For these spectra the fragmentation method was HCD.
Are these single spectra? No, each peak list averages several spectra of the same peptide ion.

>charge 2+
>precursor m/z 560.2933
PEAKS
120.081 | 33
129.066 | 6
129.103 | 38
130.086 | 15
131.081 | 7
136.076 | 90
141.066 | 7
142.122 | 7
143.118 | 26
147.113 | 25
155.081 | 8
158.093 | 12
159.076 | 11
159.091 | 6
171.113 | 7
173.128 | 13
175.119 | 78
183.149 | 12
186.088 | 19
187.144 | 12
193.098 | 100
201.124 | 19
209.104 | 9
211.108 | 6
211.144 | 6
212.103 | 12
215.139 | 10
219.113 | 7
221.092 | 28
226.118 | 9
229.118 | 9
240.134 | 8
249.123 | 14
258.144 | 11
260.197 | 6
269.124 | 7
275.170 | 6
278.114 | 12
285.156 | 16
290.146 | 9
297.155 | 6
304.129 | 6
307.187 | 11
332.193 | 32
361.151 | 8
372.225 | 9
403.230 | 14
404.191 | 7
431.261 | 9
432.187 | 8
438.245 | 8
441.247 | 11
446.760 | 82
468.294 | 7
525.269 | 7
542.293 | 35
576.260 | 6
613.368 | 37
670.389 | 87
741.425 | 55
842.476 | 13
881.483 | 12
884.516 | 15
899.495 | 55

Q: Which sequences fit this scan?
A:
1) GYGTAGPIIDR (99%)

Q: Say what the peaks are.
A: [(175.119, "y1"), (290.146, "y2"), (403.230, "y3"), (613.368, "y5"), (307.187, "y5 2+"), (670.389, "y6"), (741.425, "y7"), (842.476, "y8"), (899.495, "y9"), (221.092, "b2"), (278.114, "b3"), (158.093, "y1-NH3"), (881.483, "y9-H2O"), (441.247, "y9-H2O 2+"), (361.151, "b4-H2O"), (432.187, "b5-H2O"), (193.098, "a2"), (129.066, "int. AG"), (131.081, "int. GT-CO"), (141.066, "int. GT-H2O"), (155.081, "int. GP"), (159.076, "int. GT"), (183.149, "int. PI-CO"), (201.124, "int. ID-CO"), (211.144, "int. PI"), (226.118, "int. AGP"), (229.118, "int. ID"), (136.076, "Imm-Y")]

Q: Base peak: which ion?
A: The ion a2 gives the peak at m/z 193.098; it corresponds to the first 2 residues (GY), charge 1+, minus CO.